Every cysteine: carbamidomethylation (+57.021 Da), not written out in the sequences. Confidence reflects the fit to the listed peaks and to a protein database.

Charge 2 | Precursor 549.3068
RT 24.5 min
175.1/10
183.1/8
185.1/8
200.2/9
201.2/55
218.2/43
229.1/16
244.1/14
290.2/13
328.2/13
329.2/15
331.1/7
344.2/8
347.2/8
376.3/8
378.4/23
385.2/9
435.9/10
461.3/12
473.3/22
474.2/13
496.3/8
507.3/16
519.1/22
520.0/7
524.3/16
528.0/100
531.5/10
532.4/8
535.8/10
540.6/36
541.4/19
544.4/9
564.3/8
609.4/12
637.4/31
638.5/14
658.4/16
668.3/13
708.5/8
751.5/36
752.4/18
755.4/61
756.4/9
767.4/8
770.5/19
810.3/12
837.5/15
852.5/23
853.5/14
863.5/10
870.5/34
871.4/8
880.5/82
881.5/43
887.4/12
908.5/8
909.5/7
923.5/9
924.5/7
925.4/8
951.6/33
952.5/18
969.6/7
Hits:
#1 (carb)-QRPVINEAK 80%
Precursor neutral mass: 1096.599 Da
Peak annotations: 200.2 = y2-H2O, 201.2 = y2-NH3, 218.2 = y2, 328.2 = b2, 329.2 = y3-H2O, 347.2 = y3, 461.3 = y4, 496.3 = a4, 507.3 = b4-NH3, 524.3 = b4, 540.6 = prec-H2O²⁺, 609.4 = a5, 637.4 = b5, 638.5 = b5 M+1, 751.5 = b6, 770.5 = y7, 852.5 = a7, 863.5 = b7-NH3, 880.5 = b7, 881.5 = b7 M+1, 908.5 = y8-H2O, 923.5 = a8, 951.6 = b8, 952.5 = b8 M+1

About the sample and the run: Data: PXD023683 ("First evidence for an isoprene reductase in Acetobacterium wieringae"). Sample details: organism: enrichment culture (Acetobacterium wieringae and Comamonas sp.); material: cells; medium: H2/bicarbonate minimal medium; treatment: isoprene; time: 10 days. Digestion protease: trypsin. MS instrument: Orbitrap Fusion Lumos | fragmentation: HCD. Low-resolution MS/MS; allow 0.5 m/z on fragment masses.